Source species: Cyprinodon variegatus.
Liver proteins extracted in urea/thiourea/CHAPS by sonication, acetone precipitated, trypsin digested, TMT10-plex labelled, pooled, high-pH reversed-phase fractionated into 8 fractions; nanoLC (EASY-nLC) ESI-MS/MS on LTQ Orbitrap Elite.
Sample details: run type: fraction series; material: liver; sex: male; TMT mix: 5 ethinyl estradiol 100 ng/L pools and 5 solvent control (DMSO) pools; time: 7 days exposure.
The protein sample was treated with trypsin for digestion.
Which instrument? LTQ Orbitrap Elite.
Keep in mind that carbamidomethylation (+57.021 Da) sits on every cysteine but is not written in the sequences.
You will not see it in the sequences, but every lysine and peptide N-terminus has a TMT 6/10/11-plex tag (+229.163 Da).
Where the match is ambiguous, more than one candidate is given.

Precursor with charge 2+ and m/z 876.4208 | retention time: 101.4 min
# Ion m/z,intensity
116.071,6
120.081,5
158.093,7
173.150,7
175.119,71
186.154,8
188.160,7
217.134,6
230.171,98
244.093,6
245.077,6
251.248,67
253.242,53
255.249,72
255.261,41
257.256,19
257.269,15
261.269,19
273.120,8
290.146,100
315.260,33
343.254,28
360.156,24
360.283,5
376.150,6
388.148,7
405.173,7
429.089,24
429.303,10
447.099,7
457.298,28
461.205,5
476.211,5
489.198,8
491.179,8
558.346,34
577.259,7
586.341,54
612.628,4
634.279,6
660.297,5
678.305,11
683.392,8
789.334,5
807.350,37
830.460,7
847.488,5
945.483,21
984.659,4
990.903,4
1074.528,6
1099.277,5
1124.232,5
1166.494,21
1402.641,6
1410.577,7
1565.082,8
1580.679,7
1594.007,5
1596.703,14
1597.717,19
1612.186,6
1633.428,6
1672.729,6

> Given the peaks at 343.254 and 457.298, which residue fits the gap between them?
Taking the difference yields 114.044, in agreement with asparagine (N), residue mass 114.043.

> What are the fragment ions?
m/z 120.081: immonium F
m/z 158.093: y1-NH3
m/z 175.119: y1
m/z 230.171: cleaved tag
m/z 244.093: internal NE
m/z 245.077: internal DE
m/z 273.120: y2-NH3
m/z 290.146: y2
m/z 315.260: a1
m/z 343.254: b1
m/z 360.156: internal PFD
m/z 388.148: y3-NH3
m/z 405.173: y3
m/z 429.303: a2
m/z 457.298: b2
m/z 476.211: y4
m/z 489.198: internal EPFD
m/z 558.346: a3
m/z 577.259: y5
m/z 586.341: b3
m/z 660.297: y6-H2O
m/z 678.305: y6
m/z 683.392: b4
m/z 789.334: y7-H2O
m/z 807.350: y7
m/z 830.460: b5
m/z 945.483: b6
m/z 1074.528: b7
m/z 1166.494: y10

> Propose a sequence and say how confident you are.
LNEPFDETTADDR
Certainty: 99%

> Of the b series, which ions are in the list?
b1, b2, b3, b4, b5, b6 and b7.

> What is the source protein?
Cellular retinoic acid-binding protein 1 (A0A3Q2CAK9), residues 68 to 80.

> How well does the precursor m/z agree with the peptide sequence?
Calculated m/z: 876.4179; error: +3.3 ppm.